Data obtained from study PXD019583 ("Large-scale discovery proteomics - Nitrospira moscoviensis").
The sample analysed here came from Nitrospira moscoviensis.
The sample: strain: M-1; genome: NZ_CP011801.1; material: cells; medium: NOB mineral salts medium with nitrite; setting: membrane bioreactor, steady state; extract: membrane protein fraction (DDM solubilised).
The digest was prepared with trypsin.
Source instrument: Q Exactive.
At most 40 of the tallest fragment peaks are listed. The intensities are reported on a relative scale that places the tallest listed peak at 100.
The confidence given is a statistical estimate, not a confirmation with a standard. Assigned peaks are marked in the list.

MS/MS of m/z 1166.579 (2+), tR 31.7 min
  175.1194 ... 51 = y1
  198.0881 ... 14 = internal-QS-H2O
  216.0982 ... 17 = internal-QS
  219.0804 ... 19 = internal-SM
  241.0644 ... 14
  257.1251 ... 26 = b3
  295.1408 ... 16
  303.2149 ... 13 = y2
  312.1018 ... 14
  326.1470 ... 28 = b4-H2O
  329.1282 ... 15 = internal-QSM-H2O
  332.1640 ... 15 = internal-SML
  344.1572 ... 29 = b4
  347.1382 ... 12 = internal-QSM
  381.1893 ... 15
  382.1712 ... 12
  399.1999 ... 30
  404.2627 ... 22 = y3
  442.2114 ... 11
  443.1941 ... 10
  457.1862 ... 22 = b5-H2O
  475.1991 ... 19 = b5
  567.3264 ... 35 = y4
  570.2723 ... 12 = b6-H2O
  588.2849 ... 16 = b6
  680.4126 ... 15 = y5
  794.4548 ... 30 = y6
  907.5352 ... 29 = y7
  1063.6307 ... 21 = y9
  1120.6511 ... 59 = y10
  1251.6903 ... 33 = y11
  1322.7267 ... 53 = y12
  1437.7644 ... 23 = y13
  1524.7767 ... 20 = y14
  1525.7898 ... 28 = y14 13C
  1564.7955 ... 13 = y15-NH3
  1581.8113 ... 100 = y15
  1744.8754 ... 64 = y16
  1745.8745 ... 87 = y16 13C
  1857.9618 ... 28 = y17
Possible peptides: {"GAQSMLYGSDAMGGVINIYTKR": 0.99}
Modified residues: none
Elemental formula: C100H162N28O32S2
Calculated mass: 2331.1351 Da
Backbone bonds with an ion: 18 of 21
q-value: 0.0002
Order not shown by the fragments: G1-Q3, G14-V15